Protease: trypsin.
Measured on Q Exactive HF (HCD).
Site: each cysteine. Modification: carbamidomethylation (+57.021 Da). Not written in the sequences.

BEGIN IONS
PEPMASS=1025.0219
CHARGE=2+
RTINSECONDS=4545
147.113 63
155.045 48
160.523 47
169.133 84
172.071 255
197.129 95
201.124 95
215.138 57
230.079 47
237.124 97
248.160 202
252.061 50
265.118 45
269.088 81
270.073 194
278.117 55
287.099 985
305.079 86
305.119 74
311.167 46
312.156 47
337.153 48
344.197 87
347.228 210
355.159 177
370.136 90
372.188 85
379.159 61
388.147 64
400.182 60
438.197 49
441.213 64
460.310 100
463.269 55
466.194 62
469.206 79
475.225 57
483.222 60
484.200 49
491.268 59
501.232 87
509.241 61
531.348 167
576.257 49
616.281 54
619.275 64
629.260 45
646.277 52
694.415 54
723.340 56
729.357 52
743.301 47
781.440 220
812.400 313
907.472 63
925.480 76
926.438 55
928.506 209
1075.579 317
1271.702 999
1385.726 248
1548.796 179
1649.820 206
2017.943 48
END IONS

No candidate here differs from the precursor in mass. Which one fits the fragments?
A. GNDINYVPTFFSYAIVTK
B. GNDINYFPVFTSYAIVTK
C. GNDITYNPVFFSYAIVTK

C, GNDITYNPVFFSYAIVTK. A count of matched b and y ions gives 12 for A, 10 for B and 16 for C.

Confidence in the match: 99%
Marked peaks:
147.113,y1
248.160,y2
347.228,y3
460.310,y4
531.348,y5
694.415,y6
781.440,y7
928.506,y8
1075.579,y9
1271.702,y11
1385.726,y12
1548.796,y13
172.071,b2
287.099,b3
400.182,b4
501.232,b5
155.045,b2-NH3
269.088,b3-H2O
270.073,b3-NH3
483.222,b5-H2O
484.200,b5-NH3
646.277,b6-H2O
372.188,a4
169.133,int. PV-CO
197.129,int. PV
201.124,int. VT
215.138,int. IT
230.079,int. ND
237.124,int. TY-CO
265.118,int. TY
344.197,int. PVF
379.159,int. TYN
469.206,int. FSYA
491.268,int. PVFF